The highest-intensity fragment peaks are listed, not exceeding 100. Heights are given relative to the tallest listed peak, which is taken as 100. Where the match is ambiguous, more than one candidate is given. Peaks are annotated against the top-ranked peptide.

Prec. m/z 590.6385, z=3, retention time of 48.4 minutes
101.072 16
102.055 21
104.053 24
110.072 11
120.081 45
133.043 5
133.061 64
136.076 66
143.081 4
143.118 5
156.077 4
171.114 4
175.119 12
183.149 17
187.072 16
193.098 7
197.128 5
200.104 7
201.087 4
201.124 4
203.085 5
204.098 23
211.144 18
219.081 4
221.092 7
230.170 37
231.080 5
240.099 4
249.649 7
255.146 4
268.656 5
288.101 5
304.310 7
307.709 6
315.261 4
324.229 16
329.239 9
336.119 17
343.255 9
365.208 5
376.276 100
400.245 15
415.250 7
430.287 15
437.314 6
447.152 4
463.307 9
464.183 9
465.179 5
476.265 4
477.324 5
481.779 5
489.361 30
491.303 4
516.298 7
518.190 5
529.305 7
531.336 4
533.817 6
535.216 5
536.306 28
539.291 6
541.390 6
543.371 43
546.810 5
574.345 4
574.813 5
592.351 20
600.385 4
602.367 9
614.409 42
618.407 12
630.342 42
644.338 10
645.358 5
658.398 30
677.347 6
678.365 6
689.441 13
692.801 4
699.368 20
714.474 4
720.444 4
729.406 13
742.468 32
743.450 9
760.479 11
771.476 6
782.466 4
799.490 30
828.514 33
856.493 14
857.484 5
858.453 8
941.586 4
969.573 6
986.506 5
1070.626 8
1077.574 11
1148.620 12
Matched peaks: {"Imm-Q": 101.072, "Imm-M": 104.053, "y1": 133.061, "Imm-Y": 136.076, "y2-NH3": 187.072, "y2": 204.098, "intact tag": 230.170, "b1": 329.239, "internal GYD": 336.119, "b2": 430.287, "b3": 543.371, "b4": 614.409, "a5": 714.474, "b5": 742.468, "b6-NH3": 782.466, "b6": 799.490, "b8": 1077.574, "b9": 1148.620}
Candidate: [+229.1629]-VTIAQGYDALSSMAN
Confidence: secure, 99%
Mods: a TMT 6/10/11-plex tag on the N-terminus
Monoisotopic mass: 1768.8868 Da
Share of listed intensity explained: 35%
Organism: Rattus norvegicus
Measured neutral mass: 1768.894 Da
Residues the ladder does not order: Y7-D8, L10-M13

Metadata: Source organism: Rattus norvegicus. Experimental condition: material: adenohypophysis; multiplexed conditions: negative control and GnRH (gonadorelin) treated. Protease used: trypsin. Instrument and fragmentation method: Q Exactive HF, HCD.